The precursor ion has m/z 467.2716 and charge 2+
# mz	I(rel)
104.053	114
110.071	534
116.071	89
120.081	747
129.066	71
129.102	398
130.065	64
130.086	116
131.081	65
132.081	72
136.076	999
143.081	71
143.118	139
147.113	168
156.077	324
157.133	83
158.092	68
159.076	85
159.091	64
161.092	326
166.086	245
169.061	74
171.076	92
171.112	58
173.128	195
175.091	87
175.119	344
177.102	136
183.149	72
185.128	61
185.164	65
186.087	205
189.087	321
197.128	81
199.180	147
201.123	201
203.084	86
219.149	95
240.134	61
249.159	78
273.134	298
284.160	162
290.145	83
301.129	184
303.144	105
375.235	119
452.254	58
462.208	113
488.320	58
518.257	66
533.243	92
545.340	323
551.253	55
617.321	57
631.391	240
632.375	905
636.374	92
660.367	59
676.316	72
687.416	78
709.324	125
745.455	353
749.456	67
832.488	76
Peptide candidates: {"TSLSGISLR": "secure, 99%"}
Modifications: none | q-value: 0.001
Ion assignments:
ion	m/z
y1-NH3+	158.092
a2+	161.092
b2-H2O+	171.076
y1+	175.119
b2+	189.087
b3-H2O+	284.160
y3+	375.235
y4+	488.320
y5+	545.340
y6+	632.375
y7+	745.455
y8+	832.488

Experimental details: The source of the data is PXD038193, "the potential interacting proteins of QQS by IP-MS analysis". This one is from Arabidopsis thaliana. Experimental condition: material: anthers; time: flower stage 12-15; genotype: QQS overexpression (35S:QQS-Flag); extract: anti-FLAG immunoprecipitation. Protease used: trypsin. MS/MS on LTQ, fragmentation by HCD.